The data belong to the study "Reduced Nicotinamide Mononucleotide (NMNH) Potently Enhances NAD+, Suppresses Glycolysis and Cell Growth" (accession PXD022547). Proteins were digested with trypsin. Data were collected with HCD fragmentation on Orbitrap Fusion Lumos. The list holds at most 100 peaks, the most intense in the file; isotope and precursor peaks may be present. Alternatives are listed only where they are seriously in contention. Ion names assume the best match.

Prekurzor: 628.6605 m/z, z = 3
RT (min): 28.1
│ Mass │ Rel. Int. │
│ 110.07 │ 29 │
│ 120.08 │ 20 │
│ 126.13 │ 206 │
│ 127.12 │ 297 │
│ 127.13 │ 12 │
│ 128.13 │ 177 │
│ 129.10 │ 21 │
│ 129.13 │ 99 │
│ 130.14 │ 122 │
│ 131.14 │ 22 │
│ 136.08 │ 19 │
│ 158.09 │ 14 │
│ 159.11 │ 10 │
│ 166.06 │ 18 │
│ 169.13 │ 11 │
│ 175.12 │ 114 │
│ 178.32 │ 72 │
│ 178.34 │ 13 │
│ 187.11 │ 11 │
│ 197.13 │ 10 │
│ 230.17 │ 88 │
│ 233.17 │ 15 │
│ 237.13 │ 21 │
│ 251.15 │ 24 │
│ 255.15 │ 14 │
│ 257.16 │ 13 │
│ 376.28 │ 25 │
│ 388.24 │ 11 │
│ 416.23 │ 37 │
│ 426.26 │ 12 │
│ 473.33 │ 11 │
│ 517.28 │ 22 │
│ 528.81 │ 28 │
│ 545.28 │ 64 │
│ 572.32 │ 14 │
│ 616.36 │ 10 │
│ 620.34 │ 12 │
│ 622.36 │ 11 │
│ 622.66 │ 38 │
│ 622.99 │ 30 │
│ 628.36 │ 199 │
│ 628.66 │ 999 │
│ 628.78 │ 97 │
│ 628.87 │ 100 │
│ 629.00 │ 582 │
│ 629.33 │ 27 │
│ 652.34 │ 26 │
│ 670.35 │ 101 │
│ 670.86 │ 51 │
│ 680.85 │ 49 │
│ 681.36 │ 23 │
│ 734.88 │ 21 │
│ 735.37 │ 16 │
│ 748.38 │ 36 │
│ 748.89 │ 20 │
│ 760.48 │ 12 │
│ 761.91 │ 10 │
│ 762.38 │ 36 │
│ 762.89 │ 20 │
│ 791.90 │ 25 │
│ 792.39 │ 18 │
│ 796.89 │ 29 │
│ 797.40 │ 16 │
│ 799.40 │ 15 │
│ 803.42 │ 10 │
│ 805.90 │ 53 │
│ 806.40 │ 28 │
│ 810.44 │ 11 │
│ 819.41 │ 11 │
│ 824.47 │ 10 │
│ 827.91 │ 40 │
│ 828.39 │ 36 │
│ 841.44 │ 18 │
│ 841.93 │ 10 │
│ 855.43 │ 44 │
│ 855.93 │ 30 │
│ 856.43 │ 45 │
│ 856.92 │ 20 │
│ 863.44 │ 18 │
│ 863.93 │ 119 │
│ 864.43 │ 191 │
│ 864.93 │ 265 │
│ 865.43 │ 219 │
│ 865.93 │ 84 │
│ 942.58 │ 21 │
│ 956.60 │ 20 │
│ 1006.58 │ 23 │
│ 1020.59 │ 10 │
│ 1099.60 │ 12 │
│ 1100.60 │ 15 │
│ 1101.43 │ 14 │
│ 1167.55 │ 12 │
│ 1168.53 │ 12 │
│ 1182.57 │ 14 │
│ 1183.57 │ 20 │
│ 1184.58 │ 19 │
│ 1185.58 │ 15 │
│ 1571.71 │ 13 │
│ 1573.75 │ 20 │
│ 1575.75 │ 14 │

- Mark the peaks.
  - y1 +R, 175.12
- y10²⁺, 670.35
- y11²⁺ +E, 734.88
- y12²⁺ +E, 799.40
- b2 +[TMT6plex]-GE, 416.23
- b3 +E, 545.28
- b6²⁺ +PGK[TMT6plex], 528.81
- b8²⁺ +SC[Carbamidomethyl], 652.34
- b9²⁺ +G, 680.85
- b10²⁺ +Y, 762.38
- b11²⁺ +S, 805.90
- b12²⁺ +V, 855.43
- y1-NH3, 158.09
- y2-NH3, 257.16
- b11-H2O²⁺, 796.89
- a2, 388.24
- a3, 517.28
- prec-H2O³⁺, 622.66
- prec³⁺, 628.66
- immonium Y, 136.08
- intact tag, 230.17
- tag reporter, 126.13
- tag reporter, 127.12
- tag reporter, 127.13
- tag reporter, 128.13
- tag reporter, 129.13
- tag reporter, 130.14
- tag reporter, 131.14
- prec-H2O³⁺ isotope, 622.99
- prec³⁺ isotope, 629.00
- prec³⁺ 2nd isotope, 629.33
- y10²⁺ isotope, 670.86
- b9²⁺ isotope, 681.36
- b11-H2O²⁺ isotope, 797.40
- b11²⁺ isotope, 806.40
- b12²⁺ isotope, 855.93
- b12²⁺ 2nd isotope, 856.43

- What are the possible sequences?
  {"[TMT6plex]-GEEPGK[TMT6plex]SC[Carbamidomethyl]GYSVR": "99%"}